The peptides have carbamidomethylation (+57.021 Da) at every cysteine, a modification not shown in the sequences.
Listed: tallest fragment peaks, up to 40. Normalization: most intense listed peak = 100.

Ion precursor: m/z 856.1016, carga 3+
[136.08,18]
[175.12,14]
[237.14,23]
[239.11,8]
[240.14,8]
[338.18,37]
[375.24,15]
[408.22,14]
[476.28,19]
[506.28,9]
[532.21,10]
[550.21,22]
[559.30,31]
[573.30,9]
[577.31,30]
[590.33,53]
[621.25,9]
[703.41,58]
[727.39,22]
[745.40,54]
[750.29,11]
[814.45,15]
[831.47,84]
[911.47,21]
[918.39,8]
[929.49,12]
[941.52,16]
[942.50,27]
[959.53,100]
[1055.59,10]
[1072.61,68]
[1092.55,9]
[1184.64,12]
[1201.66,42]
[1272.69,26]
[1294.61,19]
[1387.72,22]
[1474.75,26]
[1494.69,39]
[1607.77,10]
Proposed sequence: VHTPAAPAPSYSDAELQQLNTSLR, near certain, 98%
PTMs: none
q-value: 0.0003
Precursor neutral mass: 2565.283 Da
Order not shown by the fragments: V1-H2, P4-A5, P7-A8, P9-S10, S22-L23
Peak labels: {"136.08": "immonium Y", "175.12": "y1", "237.14": "b2", "239.11": "internal HT", "240.14": "internal PAA", "338.18": "b3", "375.24": "y3", "408.22": "internal PAAPA", "476.28": "y4", "506.28": "b5", "550.21": "internal PSYSD", "559.30": "b6-H2O", "573.30": "y5-NH3", "577.31": "b6", "590.33": "y5", "621.25": "internal PSYSDA", "703.41": "y6", "727.39": "b8-H2O", "745.40": "b8", "814.45": "y7-NH3", "831.47": "y7", "911.47": "b10-H2O", "929.49": "b10", "941.52": "y8-H2O", "942.50": "y8-NH3", "959.53": "y8", "1055.59": "y9-NH3", "1072.61": "y9", "1092.55": "b11", "1184.64": "y10-NH3", "1201.66": "y10", "1272.69": "y11", "1294.61": "b13", "1387.72": "y12", "1474.75": "y13", "1494.69": "b15", "1607.77": "b16"}

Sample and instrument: Species listed for the study: Spodoptera frugiperda and Trichoplusia ni. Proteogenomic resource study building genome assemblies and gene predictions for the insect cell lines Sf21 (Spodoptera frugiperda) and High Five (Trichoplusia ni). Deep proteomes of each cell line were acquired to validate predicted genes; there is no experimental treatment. Experimental condition: strain: High Five; material: cells; extract: tryptic peptides, high pH reversed-phase prefractionated; method: MaxQuant Andromeda peak list, HCD FTMS. Proteins were cut into peptides with trypsin. Fragment m/z values are singly charged equivalents where a charge could be assigned, and as recorded otherwise.